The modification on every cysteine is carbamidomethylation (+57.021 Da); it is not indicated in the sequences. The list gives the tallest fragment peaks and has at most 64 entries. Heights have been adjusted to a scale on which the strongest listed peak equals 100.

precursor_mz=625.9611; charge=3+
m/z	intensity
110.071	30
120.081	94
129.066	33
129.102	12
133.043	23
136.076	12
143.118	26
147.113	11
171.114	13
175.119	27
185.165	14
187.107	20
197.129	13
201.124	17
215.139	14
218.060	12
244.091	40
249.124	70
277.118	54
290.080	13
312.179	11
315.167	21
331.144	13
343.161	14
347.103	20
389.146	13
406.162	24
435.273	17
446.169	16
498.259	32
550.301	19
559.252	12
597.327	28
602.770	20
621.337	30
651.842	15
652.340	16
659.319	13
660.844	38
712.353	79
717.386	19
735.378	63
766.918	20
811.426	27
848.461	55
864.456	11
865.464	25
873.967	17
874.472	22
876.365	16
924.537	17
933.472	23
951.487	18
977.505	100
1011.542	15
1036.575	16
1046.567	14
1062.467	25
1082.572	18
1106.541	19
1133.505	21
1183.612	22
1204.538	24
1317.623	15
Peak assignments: {"110.071": "imm H", "120.081": "imm F", "133.043": "imm C(cam)", "143.118": "a2", "171.114": "b2", "331.144": "b3", "559.252": "b5", "602.770": "y11 2+", "659.319": "y12 2+", "876.365": "y7", "1062.467": "y9", "1133.505": "y10", "1204.538": "y11", "1317.623": "y12"}
Best match: IGCEVIAASVDSHFSHF
ID confidence: 90%
Modified residues: only the fixed ones | Formula: C83H122N22O26S | Monoisotopic mass: 1874.8621 Da | Explained intensity: 21% | Bond coverage: 7 of 16 | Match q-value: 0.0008 | Neutral mass: 1874.861 Da | Order not shown by the fragments: I1-G2, E4-V5, S9-V10, D11-F17

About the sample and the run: The sample was obtained from Scophthalmus maximus. Sample conditions: material: liver lipid droplets; time: 48 hours post-injection; treatment: PBS injection (control). The protease here was trypsin. Instrument: Q Exactive HF, HCD.